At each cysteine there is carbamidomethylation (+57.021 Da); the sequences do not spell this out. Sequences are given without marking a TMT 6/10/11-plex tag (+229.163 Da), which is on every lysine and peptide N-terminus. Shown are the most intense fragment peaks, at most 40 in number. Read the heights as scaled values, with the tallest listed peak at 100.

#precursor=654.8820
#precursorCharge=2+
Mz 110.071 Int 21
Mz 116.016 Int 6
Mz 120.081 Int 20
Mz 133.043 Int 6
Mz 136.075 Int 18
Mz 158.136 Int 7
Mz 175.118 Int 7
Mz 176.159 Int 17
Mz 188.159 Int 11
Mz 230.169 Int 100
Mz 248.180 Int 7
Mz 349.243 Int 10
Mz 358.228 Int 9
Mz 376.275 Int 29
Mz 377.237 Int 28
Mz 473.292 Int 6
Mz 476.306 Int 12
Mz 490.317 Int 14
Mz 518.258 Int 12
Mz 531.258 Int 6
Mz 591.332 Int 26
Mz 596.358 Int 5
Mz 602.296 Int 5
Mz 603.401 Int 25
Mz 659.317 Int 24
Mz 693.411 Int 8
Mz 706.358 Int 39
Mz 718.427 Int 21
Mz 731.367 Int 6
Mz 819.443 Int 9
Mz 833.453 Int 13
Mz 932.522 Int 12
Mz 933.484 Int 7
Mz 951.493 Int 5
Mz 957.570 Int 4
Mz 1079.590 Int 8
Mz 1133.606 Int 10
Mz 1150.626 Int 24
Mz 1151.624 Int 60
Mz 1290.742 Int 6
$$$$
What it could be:
- FVDDINK	firm
Mods: only the fixed ones
Monoisotopic mass: 1307.7491 Da
Matched intensity: 56%
Bonds covered: 6 of 6
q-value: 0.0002
Organism: Nematostella vectensis
Measured neutral mass: 1307.749 Da
Residues whose order the peaks leave open: none
Peak annotations:
* 120.081 = imm F
* 230.169 = intact tag
* 349.243 = a1
* 376.275 = y1
* 377.237 = b1
* 473.292 = y2-17
* 476.306 = b2
* 490.317 = y2
* 591.332 = b3
* 603.401 = y3
* 706.358 = b4
* 718.427 = y4
* 819.443 = b5
* 833.453 = y5
* 932.522 = y6
* 933.484 = b6

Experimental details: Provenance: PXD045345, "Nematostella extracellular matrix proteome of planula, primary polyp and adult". The origin of the sample is Nematostella vectensis. Digestion of the proteins employed trypsin. MS instrument: Q Exactive.